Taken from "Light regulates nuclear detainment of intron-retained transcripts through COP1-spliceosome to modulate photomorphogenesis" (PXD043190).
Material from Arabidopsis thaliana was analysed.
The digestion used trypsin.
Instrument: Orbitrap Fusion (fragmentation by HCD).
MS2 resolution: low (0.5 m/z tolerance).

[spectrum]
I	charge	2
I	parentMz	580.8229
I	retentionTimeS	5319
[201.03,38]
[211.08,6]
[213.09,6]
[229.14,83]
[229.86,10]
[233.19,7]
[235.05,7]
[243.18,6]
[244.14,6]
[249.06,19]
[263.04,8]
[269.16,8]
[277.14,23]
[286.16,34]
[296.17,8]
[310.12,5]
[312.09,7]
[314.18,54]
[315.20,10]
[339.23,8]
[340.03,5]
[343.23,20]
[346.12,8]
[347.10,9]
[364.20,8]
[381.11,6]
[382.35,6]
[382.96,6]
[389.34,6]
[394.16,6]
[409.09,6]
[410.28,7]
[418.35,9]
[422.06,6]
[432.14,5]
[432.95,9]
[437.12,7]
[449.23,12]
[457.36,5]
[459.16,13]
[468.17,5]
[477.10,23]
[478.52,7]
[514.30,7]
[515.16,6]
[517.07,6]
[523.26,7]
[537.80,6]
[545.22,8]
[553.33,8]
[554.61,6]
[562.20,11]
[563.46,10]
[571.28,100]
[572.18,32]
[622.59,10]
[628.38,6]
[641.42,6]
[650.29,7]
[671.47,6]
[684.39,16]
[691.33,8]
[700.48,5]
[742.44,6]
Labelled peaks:
- y_6+, 571.28
- y_2+, 229.14
- b_3+, 314.18
- b_2+, 201.03
- y_3+ or a_3+, 286.16
- y_7+, 684.39
- b_4-H2O+, 459.16
- a_4+, 449.23
- y_3-NH3+, 269.16
- b_3-H2O+, 296.17
- y_2-H2O+, 211.08
Interpretation: SILYIPGMGPL
Estimated confidence: 99%
Mods: none; Molecular formula: C55H89N11O14S; Bond coverage: 5 of 10; Precursor neutral mass: 1159.631 Da; Residues the ladder does not order: S1-I2, P6-G9, P10-L11